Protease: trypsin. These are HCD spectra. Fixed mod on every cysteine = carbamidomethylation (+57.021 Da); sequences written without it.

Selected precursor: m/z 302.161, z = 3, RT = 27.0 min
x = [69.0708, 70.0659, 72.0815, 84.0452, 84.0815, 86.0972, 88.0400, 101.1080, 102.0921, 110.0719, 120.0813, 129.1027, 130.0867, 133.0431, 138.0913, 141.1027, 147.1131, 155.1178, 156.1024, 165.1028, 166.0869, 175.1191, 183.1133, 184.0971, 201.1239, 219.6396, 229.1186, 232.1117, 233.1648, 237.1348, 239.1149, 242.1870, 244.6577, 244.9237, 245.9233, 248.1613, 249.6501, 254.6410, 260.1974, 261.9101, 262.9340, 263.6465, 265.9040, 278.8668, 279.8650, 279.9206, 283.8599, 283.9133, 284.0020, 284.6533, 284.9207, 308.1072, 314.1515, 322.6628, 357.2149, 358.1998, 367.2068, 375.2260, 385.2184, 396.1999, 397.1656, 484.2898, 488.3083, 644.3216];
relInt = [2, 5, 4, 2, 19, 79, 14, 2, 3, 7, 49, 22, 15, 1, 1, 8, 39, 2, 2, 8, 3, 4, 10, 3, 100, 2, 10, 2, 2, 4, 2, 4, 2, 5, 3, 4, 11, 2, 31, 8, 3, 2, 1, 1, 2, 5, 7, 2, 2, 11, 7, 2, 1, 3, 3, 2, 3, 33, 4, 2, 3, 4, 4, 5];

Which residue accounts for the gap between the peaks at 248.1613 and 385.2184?
The gap equals 137.0571 and corresponds to histidine (H), which has a residue mass of 137.0589.

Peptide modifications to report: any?
None.

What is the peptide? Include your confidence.
#1 LFCVHTK (0.99)

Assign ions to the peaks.
147.1131 is y1 +K; 248.1613 is y2 +T; 385.2184 is y3 +H; 484.2898 is y4 +V; 644.3216 is y5 +C; 322.6628 is y5^2+; 396.1999 is y6^2+ +F; 129.1027 is y1-18; 130.0867 is y1-17; 367.2068 is y3-18; 314.1515 is y5-17^2+; 233.1648 is a2; 397.1656 is int(CVH); 72.0815 is imm. V; 84.0815 is imm. K-17; 86.0972 is imm. L/I; 101.1080 is imm. K; 110.0719 is imm. H; 120.0813 is imm. F; 133.0431 is imm. C(cam)

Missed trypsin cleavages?
No.

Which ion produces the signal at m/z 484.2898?
At m/z 484.2898 the ion is y4, which denotes the last 4 residues (VHTK), charge 1+.

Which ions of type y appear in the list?
y1, y2, y3, y4, y5 and y6.